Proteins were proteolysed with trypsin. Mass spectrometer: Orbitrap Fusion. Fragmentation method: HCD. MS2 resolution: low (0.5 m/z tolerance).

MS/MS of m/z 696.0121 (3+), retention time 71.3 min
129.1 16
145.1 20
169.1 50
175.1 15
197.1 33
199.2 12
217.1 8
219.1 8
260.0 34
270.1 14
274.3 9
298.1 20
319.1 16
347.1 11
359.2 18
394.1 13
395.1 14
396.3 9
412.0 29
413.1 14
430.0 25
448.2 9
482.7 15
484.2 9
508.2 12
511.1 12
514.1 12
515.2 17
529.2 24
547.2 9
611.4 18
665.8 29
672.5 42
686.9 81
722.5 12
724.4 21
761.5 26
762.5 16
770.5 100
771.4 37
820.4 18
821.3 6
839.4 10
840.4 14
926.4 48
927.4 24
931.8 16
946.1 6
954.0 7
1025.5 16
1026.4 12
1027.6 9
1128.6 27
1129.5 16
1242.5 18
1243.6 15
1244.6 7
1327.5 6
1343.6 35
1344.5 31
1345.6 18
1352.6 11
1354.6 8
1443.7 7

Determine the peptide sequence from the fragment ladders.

The precursor is at m/z 696.0121, its charge is 3+, and its neutral mass is 2085.014 Da.

y ladder (C-terminus first), start = water + proton (19.018):
y1 175.1: +156.1 = R
y? 611.4: +436.3 = a gap, left open
y? 724.4: +113.0 = L/I
y? 839.4: +115.0 = D
y? 926.4: +87.0 = S
y? 1025.5: +99.1 = V
y? 1128.6: +103.1 = C
y? 1242.5: +113.9 = N
y? 1343.6: +101.1 = T
Spacing between the final y ion and MH+: 742.4 = a gap, left open

With a proton (1.007) as the starting point, the b ladder from the N-terminus reads:
b2 145.1: +144.1 = a gap consistent with G + S
b3 260.0: +114.9 = D
b4 347.1: +87.1 = S
b5 448.2: +101.1 = T
b6 547.2: +99.0 = V

Joining the ladders at b 547.2 and y 1343.6: 196.2 = a gap consistent with P + V

What the steps support is [144.1]DSTV[196.2]TNCVSDL[436.3]R; they leave the rest open. L is written for L/I.

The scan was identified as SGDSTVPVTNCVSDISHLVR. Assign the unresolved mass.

144.1 = SG (calculated 144.053)
196.2 = PV (calculated 196.121)
436.3 = SHLV (calculated 436.243)
Calculated mass 2085.016 Da; observed 2085.014 Da.

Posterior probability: 0.99
What each peak is: y1 175.1 | y5 611.4 | y6 724.4 | y7 839.4 | y8 926.4 | y9 1025.5 | y10 1128.6 | y11 1242.5 | y12 1343.6 | y12 2+ 672.5 | y14 2+ 770.5 | y14 3+ 514.1 | b2 145.1 | b3 260.0 | b4 347.1 | b5 448.2 | b6 547.2 | y14-H2O 2+ 761.5 | b5-H2O 430.0 | b6-H2O 529.2 | a4 319.1 | y2 or b6 2+ 274.3 | y8 M+1 927.4 | y9 M+1 1026.4 | y10 M+1 1129.5 | y11 M+1 1243.6 | y12 M+1 1344.5